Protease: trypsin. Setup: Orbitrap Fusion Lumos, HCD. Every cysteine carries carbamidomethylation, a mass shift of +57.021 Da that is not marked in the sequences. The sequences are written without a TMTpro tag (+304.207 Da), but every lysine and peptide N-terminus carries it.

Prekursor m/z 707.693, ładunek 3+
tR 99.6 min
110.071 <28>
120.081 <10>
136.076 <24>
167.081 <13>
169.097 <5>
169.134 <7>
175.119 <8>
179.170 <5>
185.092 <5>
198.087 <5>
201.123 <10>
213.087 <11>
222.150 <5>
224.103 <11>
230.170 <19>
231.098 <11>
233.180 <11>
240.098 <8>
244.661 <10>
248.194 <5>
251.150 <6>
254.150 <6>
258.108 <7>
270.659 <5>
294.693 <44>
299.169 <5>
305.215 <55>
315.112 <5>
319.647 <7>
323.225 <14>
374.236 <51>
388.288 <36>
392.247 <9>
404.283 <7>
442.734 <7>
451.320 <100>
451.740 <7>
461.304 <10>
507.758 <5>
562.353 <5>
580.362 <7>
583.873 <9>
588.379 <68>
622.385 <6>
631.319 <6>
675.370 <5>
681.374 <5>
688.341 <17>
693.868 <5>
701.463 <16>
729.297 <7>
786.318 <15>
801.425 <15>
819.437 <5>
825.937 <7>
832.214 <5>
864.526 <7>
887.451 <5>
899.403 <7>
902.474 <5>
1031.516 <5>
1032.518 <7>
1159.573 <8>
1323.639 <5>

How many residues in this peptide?
12 amino acid residues.

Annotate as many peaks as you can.
451.320,y1
588.379,y2
294.693,y2²⁺
701.463,y3
864.526,y4
729.297,b3
786.318,b4
899.403,b5
631.319,b3-H3PO4
688.341,b4-H3PO4
801.425,b5-H3PO4
902.474,b6-H3PO4
1031.516,b7-H3PO4
1159.573,b8-H3PO4
213.087,TE-H2O internal
231.098,TE internal
240.098,EQ-H2O internal
251.150,LH internal
258.108,EQ internal
315.112,PCG internal
110.071,immonium H
136.076,immonium Y
305.215,intact tag

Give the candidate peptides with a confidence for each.
  S[Phospho]PCGLTEQYLHK - 99%

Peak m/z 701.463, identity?
At m/z 701.463 the ion is y3, which denotes the last 3 residues (LHK), charge 1+.

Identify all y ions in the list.
y1, y2, y3 and y4.

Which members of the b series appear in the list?
b3, b4 and b5.

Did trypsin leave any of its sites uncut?
No, none.